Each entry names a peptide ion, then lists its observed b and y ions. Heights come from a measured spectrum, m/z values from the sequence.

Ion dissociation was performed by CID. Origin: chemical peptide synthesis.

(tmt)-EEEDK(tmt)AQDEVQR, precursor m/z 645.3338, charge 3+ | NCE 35
303.178 / 0.01 [y2]
359.213 / 0.05 [b1]
402.246 / 0.15 [y3]
488.255 / 0.10 [b2]
531.289 / 0.61 [y4]
545.295 / 0.16 [b5++]
580.814 / 0.17 [b6++]
601.838 / 0.79 [y8++]
617.298 / 0.10 [b3]
659.352 / 0.06 [y9++]
702.356 / 1.00 [b8++]
723.873 / 0.11 [y10++]
732.325 / 0.61 [b4]
766.878 / 0.81 [b9++]
774.374 / 0.03 [y6]
788.394 / 0.14 [y11++]
816.412 / 0.28 [b10++]
845.411 / 0.06 [y7]
880.441 / 0.43 [b11++]

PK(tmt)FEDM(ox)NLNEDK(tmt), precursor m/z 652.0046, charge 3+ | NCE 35
366.218 / 0.05 [b4++]
367.698 / 0.05 [y4++]
376.276 / 0.50 [y1]
423.732 / 0.10 [b5++]
455.318 / 0.10 [b2]
491.303 / 0.55 [y2]
497.249 / 0.10 [b6++]
554.779 / 0.30 [y7++]
602.386 / 0.55 [b3]
610.813 / 0.95 [b8++]
612.292 / 0.10 [y8++]
620.345 / 0.55 [y3]
667.834 / 0.25 [b9++]
731.429 / 0.20 [b4]
732.356 / 0.35 [b10++]
734.388 / 1.00 [y4]
750.348 / 0.10 [y10++]
789.869 / 0.10 [b11++]
846.456 / 0.20 [b5]
847.472 / 0.25 [y5]
961.515 / 0.05 [y6]
993.491 / 0.05 [b6]

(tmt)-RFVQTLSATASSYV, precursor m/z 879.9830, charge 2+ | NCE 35
281.150 / 0.06 [y2]
386.271 / 0.04 [b1]
531.319 / 0.19 [b7++]
533.340 / 0.06 [b2]
566.837 / 0.26 [b8++]
617.361 / 0.55 [b9++]
627.298 / 0.30 [y6]
632.408 / 0.17 [b3]
652.880 / 0.66 [b10++]
696.396 / 0.91 [b11++]
698.336 / 0.04 [y7]
739.912 / 0.72 [b12++]
760.467 / 0.21 [b4]
785.368 / 0.21 [y8]
821.444 / 1.00 [b13++]
861.514 / 0.45 [b5]
898.452 / 0.08 [y9]
974.598 / 0.38 [b6]
1061.630 / 0.19 [b7]
1127.558 / 0.02 [y11]
1132.668 / 0.32 [b8]
1233.715 / 0.21 [b9]
1304.752 / 0.23 [b10]
1373.695 / 0.04 [y13]
1391.784 / 0.11 [b11]
1478.816 / 0.13 [b12]

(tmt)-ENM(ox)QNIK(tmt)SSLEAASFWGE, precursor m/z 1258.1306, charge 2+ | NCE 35
359.213 / 0.02 [b1]
391.161 / 0.03 [y3]
473.256 / 0.06 [b2]
538.230 / 0.02 [y4]
620.291 / 0.03 [b3]
625.262 / 0.02 [y5]
696.299 / 0.03 [y6]
748.350 / 0.04 [b4]
753.903 / 0.07 [b9++]
767.336 / 0.06 [y7]
770.896 / 0.02 [y12++]
810.445 / 0.15 [b10++]
862.393 / 0.10 [b5]
874.966 / 0.63 [b11++]
884.459 / 0.02 [y14++]
896.378 / 0.07 [y8]
910.485 / 0.64 [b12++]
946.003 / 1.00 [b13++]
948.489 / 0.56 [y15++]
975.477 / 0.21 [b6]
989.519 / 0.62 [b14++]
1009.463 / 0.02 [y9]
1022.006 / 0.88 [y16++]
1063.054 / 0.29 [b15++]
1079.028 / 0.01 [y17++]
1096.495 / 0.04 [y10]
1156.093 / 0.61 [b16++]
1183.527 / 0.21 [y11]
1184.604 / 0.54 [b17++]
1332.735 / 0.18 [b7]
1419.767 / 0.08 [b8]
1506.799 / 0.04 [b9]
1540.785 / 0.22 [y12]
1619.883 / 0.09 [b10]
1653.869 / 0.06 [y13]
1748.925 / 0.09 [b11]
1767.911 / 0.07 [y14]
1819.962 / 0.06 [b12]
1891.000 / 0.04 [b13]
1895.970 / 0.03 [y15]
1978.032 / 0.01 [b14]

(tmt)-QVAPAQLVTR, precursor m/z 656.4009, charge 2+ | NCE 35
276.167 / 0.02 [y2]
308.692 / 0.05 [y5++]
358.229 / 0.84 [b1]
375.235 / 0.03 [y3]
428.256 / 0.02 [y8++]
457.297 / 0.63 [b2]
488.319 / 0.06 [y4]
528.334 / 0.98 [b3]
616.378 / 0.11 [y5]
625.387 / 0.13 [b4]
687.415 / 0.05 [y6]
696.424 / 0.11 [b5]
784.468 / 0.95 [y7]
824.483 / 0.43 [b6]
855.505 / 0.97 [y8]
937.567 / 0.27 [b7]
954.573 / 1.00 [y9]
1036.635 / 0.21 [b8]
1137.683 / 0.17 [b9]

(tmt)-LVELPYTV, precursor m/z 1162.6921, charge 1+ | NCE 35
343.254 / 0.05 [b1]
442.323 / 0.14 [b2]
479.250 / 0.02 [y4]
571.365 / 0.70 [b3]
592.334 / 0.01 [y5]
684.449 / 1.00 [b4]
781.502 / 0.05 [b5]
944.565 / 0.20 [b6]
1045.613 / 0.27 [b7]

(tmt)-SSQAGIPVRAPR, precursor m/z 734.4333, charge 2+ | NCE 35
272.172 / 0.13 [y2]
317.202 / 0.09 [b1]
343.209 / 0.18 [y3]
404.234 / 0.09 [b2]
468.791 / 0.02 [y9++]
499.310 / 0.07 [y4]
532.293 / 0.29 [b3]
563.333 / 0.38 [b9++]
576.336 / 0.15 [y11++]
598.378 / 0.04 [y5]
598.851 / 0.20 [b10++]
603.330 / 0.25 [b4]
647.377 / 0.45 [b11++]
660.351 / 0.49 [b5]
695.431 / 0.78 [y6]
773.435 / 1.00 [b6]
808.515 / 0.07 [y7]
865.537 / 0.15 [y8]
870.488 / 0.02 [b7]
936.574 / 0.11 [y9]
969.557 / 0.15 [b8]
1064.632 / 0.05 [y10]
1125.658 / 0.24 [b9]
1151.664 / 0.07 [y11]
1196.695 / 0.18 [b10]
1293.748 / 0.22 [b11]

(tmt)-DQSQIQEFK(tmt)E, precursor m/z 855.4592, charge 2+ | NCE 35
345.197 / 0.25 [b1]
455.248 / 0.03 [y5++]
473.256 / 0.12 [b2]
505.318 / 0.21 [y2]
560.288 / 0.15 [b3]
652.387 / 0.52 [y3]
683.364 / 0.09 [y9++]
688.346 / 0.32 [b4]
781.429 / 0.23 [y4]
781.933 / 1.00 [b9++]
801.430 / 0.36 [b5]
909.488 / 0.27 [y5]
929.489 / 0.19 [b6]
1022.572 / 0.20 [y6]
1058.532 / 0.27 [b7]
1150.631 / 0.16 [y7]
1205.600 / 0.20 [b8]
1237.663 / 0.19 [y8]
1365.721 / 0.20 [y9]

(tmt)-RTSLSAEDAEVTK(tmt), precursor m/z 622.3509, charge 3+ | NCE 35
376.276 / 0.19 [y1]
387.737 / 0.04 [b5++]
423.256 / 0.04 [b6++]
477.323 / 0.71 [y2]
487.319 / 0.13 [b2]
545.291 / 1.00 [b8++]
546.293 / 0.79 [y8++]
576.392 / 0.40 [y3]
580.809 / 0.22 [b9++]
645.330 / 0.73 [b10++]
646.351 / 0.63 [y10++]
687.435 / 0.08 [b4]
694.865 / 0.33 [b11++]
705.434 / 0.19 [y4]
740.391 / 0.01 [y12++]
745.388 / 0.14 [b12++]
774.467 / 0.01 [b5]
776.472 / 0.40 [y5]
845.504 / 0.06 [b6]
891.498 / 0.08 [y6]
974.547 / 0.04 [b7]
1089.574 / 0.04 [b8]
1160.611 / 0.03 [b9]
1289.653 / 0.04 [b10]

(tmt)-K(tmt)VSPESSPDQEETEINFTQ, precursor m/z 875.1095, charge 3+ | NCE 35
248.124 / 0.02 [y2]
343.752 / 0.04 [b2++]
387.268 / 0.02 [b3++]
395.193 / 0.03 [y3]
500.316 / 0.05 [b5++]
509.235 / 0.09 [y4]
543.832 / 0.06 [b6++]
587.428 / 0.24 [b1]
622.320 / 0.19 [y5]
635.874 / 0.03 [b8++]
686.497 / 0.04 [b2]
693.387 / 0.07 [b9++]
751.362 / 0.08 [y6]
757.417 / 0.17 [b10++]
773.529 / 0.05 [b3]
821.938 / 0.17 [b11++]
852.410 / 0.11 [y7]
886.459 / 0.12 [b12++]
936.983 / 0.08 [b13++]
981.452 / 0.03 [y8]
999.624 / 0.02 [b5]
1001.505 / 0.52 [b14++]
1058.047 / 1.00 [b15++]
1086.656 / 0.04 [b6]
1110.495 / 0.04 [y9]
1115.068 / 0.50 [b16++]
1173.688 / 0.02 [b7]
1188.602 / 0.59 [b17++]
1238.554 / 0.19 [y10]
1450.633 / 0.01 [y12]
1537.665 / 0.01 [y13]